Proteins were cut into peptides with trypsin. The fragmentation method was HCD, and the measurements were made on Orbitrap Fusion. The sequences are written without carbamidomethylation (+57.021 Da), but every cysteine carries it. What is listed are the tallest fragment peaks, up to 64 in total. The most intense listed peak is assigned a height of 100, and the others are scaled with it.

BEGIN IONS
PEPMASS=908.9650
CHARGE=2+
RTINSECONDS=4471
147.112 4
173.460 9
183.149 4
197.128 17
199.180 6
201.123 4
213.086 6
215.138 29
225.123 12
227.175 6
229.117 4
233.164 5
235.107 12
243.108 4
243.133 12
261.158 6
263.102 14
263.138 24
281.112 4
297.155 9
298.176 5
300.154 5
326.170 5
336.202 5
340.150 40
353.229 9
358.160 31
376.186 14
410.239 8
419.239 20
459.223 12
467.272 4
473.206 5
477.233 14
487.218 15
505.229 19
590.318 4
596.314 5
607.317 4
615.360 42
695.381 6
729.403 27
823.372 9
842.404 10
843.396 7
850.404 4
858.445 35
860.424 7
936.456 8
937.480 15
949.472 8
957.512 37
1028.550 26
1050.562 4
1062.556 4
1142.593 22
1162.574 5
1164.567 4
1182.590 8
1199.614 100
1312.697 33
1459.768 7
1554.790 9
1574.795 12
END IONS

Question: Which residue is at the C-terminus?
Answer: Phenylalanine, i.e. F.

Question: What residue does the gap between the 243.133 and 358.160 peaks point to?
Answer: Spacing 115.027 -> aspartate (D), residue mass 115.027.

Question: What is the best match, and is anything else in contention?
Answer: EIDFLGNAVENPVRPF (confidence 99%)

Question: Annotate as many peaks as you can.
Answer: [(263.138, "y2"), (419.239, "y3"), (615.360, "y5"), (729.403, "y6"), (858.445, "y7"), (957.512, "y8"), (1028.550, "y9"), (1142.593, "y10"), (1199.614, "y11"), (1312.697, "y12"), (1459.768, "y13"), (1574.795, "y14"), (243.133, "b2"), (358.160, "b3"), (505.229, "b4"), (1554.790, "b14"), (1182.590, "y11-NH3"), (225.123, "b2-H2O"), (340.150, "b3-H2O"), (487.218, "b4-H2O"), (842.404, "b8-H2O"), (215.138, "a2"), (477.233, "a4"), (197.128, "int PV"), (201.123, "int ID-CO"), (229.117, "int ID"), (233.164, "int FL-CO"), (235.107, "int DF-CO"), (243.108, "int GNA"), (261.158, "int FL"), (263.102, "int DF"), (300.154, "int AVE"), (353.229, "int PVR"), (376.186, "int IDF"), (467.272, "int NPVR")]

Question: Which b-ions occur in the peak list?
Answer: b2, b3, b4 and b14.